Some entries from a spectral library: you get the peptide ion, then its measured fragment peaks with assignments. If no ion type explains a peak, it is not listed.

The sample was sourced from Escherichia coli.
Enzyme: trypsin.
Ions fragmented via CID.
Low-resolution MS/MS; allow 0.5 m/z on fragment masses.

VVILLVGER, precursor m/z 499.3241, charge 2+
361.2 [43] [y3]
400.2 [36] [y7(2+)]
425.2 [25] [b4]
442.2 [16] [y4-H2O]
460.1 [39] [y4]
490.0 [100] [precursor-H2O(2+)]
538.3 [28] [b5]
573.2 [20] [y5]
637.3 [34] [b6]
686.3 [18] [y6]
694.5 [17] [b7]
799.4 [43] [y7]
800.3 [16] [y7 M+1]
Estimated confidence: 99%

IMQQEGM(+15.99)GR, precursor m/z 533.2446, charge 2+
217.1 [27] [a2]
232.1 [15] [y2]
245.1 [26] [b2]
373.1 [22] [b3]
411.1 [86] [y7(2+)]
436.1 [77] [y4]
437.2 [12] [y4 M+1]
476.7 [59] [y8(2+)]
484.2 [22] [b4-NH3]
501.3 [49] [b4]
502.2 [15] [b4 M+1]
524.2 [84] [precursor-H2O(2+)]
565.2 [48] [y5]
630.2 [40] [b5]
693.2 [80] [y6]
694.3 [16] [y6 M+1]
803.3 [21] [y7-H2O]
821.2 [100] [y7]
822.3 [21] [y7 M+1]
Estimated confidence: 99%